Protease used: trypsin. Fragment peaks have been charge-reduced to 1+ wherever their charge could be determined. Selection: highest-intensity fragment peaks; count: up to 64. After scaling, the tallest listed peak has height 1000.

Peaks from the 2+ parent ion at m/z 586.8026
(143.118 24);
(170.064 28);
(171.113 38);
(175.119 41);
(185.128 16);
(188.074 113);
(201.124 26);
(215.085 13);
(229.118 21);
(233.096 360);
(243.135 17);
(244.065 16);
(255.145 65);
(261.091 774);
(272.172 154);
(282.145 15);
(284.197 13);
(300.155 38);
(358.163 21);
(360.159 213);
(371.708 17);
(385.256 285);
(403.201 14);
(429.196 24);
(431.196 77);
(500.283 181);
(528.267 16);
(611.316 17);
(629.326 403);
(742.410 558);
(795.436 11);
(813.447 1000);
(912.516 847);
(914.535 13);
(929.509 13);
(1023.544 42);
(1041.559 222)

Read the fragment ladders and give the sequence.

The precursor is at m/z 586.8026, its charge is 2+, and its neutral mass is 1171.591 Da.

The y ions, taken from the C-terminus, build up from water plus a proton (19.018):
y1 175.119: +156.101 = R
y2 272.172: +97.053 = P
y3 385.256: +113.084 = L/I
y4 500.283: +115.027 = D
y5 629.326: +129.043 = E
y6 742.410: +113.084 = L/I
y7 813.447: +71.037 = A
y8 912.516: +99.069 = V
y9 1041.559: +129.043 = E
Gap between the last y ion and the whole peptide (MH+): 131.04 = M

b series, N-terminal end first, starting from the mass of a proton (1.007):
b2 261.091: +260.084 = tentatively E + M, order unknown
b3 360.159: +99.068 = V
b4 431.196: +71.037 = A

The peptide that matches is MEVALEDIPR, with a calculated mass of 1171.591 Da. Note that the steps do not separate L from I.

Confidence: 0.99
Peak annotations: 175.119 = y1 +R, 272.172 = y2 +P, 385.256 = y3 +I, 500.283 = y4 +D, 629.326 = y5 +E, 742.410 = y6 +L, 371.708 = y6++, 813.447 = y7 +A, 912.516 = y8 +V, 1041.559 = y9 +E, 261.091 = b2 +ME, 360.159 = b3 +V, 431.196 = b4 +A, 255.145 = y2-NH3, 611.316 = y5-H2O, 795.436 = y7-H2O, 1023.544 = y9-H2O, 233.096 = a2, 403.201 = a4, 143.118 = internal-VA-CO, 171.113 = internal-VA, 185.128 = internal-AL, 201.124 = internal-EV-CO, 229.118 = internal-EV, 243.135 = internal-LE, 282.145 = internal-EVA-H2O, 284.197 = internal-VAL, 300.155 = internal-EVA, 358.163 = internal-LED, 429.196 = internal-ALED